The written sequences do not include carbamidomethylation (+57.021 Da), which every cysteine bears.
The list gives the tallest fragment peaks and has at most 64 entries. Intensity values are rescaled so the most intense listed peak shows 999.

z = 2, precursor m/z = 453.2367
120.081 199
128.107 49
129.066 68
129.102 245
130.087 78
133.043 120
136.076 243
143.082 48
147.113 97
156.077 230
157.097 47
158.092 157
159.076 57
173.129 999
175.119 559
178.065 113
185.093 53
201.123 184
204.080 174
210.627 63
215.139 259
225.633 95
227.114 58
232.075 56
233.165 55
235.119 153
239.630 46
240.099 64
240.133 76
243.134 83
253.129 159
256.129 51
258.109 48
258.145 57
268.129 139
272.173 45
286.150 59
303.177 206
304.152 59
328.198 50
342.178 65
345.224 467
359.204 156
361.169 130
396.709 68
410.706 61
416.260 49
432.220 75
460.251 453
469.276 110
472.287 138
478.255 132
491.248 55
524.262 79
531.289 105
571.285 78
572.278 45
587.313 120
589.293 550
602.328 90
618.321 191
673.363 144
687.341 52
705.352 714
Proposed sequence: SLSSVEQR
Estimated confidence: 0.99
PTMs: none
Chemical formula: C36H64N12O15
Monoisotopic mass: 904.4614 Da
Error: -2.8 ppm
Intensity explained: 34%
Cleavages seen: 6 of 7
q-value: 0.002
Source protein: Apoptosis facilitator Bcl-2-like protein 14 (Bcl2l14, Q9CPT0)
Location: 137-144
Measured neutral mass: 904.459 Da
Stretches of unproven order: S1-L2
Ions assigned:
120.081 199 unknown
128.107 49 unknown
129.066 68 unknown
129.102 245 unknown
130.087 78 unknown
133.043 120 unknown
136.076 243 unknown
143.082 48 unknown
147.113 97 unknown
156.077 230 unknown
157.097 47 unknown
158.092 157 y1-NH3
159.076 57 unknown
173.129 999 a2
175.119 559 y1
178.065 113 unknown
185.093 53 unknown
201.123 184 b2
204.080 174 unknown
210.627 63 unknown
215.139 259 unknown
225.633 95 unknown
227.114 58 unknown
232.075 56 unknown
233.165 55 unknown
235.119 153 unknown
239.630 46 unknown
240.099 64 unknown
240.133 76 unknown
243.134 83 unknown
253.129 159 unknown
256.129 51 unknown
258.109 48 unknown
258.145 57 unknown
268.129 139 unknown
272.173 45 unknown
286.150 59 y2-NH3
303.177 206 y2
304.152 59 unknown
328.198 50 unknown
342.178 65 unknown
345.224 467 unknown
359.204 156 unknown
361.169 130 unknown
396.709 68 unknown
410.706 61 unknown
416.260 49 unknown
432.220 75 y3
460.251 453 unknown
469.276 110 unknown
472.287 138 unknown
478.255 132 unknown
491.248 55 unknown
524.262 79 unknown
531.289 105 y4
571.285 78 unknown
572.278 45 unknown
587.313 120 unknown
589.293 550 unknown
602.328 90 unknown
618.321 191 y5
673.363 144 unknown
687.341 52 y6-H2O
705.352 714 y6

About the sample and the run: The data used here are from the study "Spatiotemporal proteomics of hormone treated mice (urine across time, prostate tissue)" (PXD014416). The biological source of the sample is Mus musculus. Sample conditions: material: prostate; treatment: untreated; time: 8 weeks. Proteolysis: trypsin. For these measurements the instrument was Q Exactive and fragmentation was done by HCD.